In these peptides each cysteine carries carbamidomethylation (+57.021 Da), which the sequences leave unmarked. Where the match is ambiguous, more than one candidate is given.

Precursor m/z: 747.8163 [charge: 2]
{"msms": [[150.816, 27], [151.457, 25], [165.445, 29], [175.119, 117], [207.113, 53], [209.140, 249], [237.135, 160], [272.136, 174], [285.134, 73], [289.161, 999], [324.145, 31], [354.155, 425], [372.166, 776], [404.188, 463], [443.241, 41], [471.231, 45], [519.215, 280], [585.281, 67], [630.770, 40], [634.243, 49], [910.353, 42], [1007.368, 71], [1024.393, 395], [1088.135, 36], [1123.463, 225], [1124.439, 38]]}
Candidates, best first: no peptide assigned

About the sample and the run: Biological source: Homo sapiens. Peptides were generated by digestion with trypsin. Which instrument and fragmentation? Q Exactive and HCD.